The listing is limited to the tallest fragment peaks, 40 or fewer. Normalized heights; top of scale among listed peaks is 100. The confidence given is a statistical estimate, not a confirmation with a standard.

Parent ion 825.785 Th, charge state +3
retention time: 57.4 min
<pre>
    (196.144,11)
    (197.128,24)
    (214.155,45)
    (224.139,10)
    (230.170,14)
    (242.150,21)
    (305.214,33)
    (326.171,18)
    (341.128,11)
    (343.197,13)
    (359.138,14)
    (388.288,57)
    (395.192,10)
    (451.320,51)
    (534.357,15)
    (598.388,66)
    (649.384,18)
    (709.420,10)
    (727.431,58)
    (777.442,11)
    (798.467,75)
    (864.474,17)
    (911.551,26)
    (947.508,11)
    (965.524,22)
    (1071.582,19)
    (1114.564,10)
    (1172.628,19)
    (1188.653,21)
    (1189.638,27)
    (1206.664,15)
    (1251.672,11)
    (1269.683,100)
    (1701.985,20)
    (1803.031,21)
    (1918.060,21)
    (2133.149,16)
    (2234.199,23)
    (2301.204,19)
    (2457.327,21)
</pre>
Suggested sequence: QLTSQDTK(tmtpro)PTC(cam)LAEFK(tmtpro), probability 99%
Mods: a TMTpro tag on K8, carbamidomethylation on C11 and a TMTpro tag on K16; Intensity explained: 79%; Bond coverage: 13 of 15; Observed mass: 2474.333 Da; Order not shown by the fragments: Q1-L2, S4-Q5
Labelled peaks: y8 = 1269.683; y4 = 798.467; y2 = 598.388; y3 = 727.431; y1 = 451.320; a2 = 214.155; cleaved tag = 305.214; b8-NH3 = 1189.638; y5 = 911.551; y14 = 2234.199; y11 = 1918.060; b2 = 242.150; y10 = 1803.031; b8-H2O = 1188.653; y9 = 1701.985; y6 = 1071.582; y7 = 1172.628; int DTK(tmtpro) = 649.384; b3-NH3 = 326.171; y13 = 2133.149; int TK(tmtpro) = 534.357; b8 = 1206.664; int PTC(cam) = 359.138; b3 = 343.197; int QDTK(tmtpro) = 777.442; y8-H2O = 1251.672; int PTC(cam)-H2O = 341.128; y3-H2O = 709.420; b2-H2O = 224.139

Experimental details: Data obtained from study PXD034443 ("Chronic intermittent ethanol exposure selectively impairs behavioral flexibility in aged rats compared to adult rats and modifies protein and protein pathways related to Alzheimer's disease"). The sample derives from Rattus norvegicus. The sample: material: hippocampus; time: young adult (8 weeks old at start); tmt mix: ethanol gavage and water gavage rats; fraction: 24. The protease here was trypsin. Mass spectrometer used: Q Exactive HF.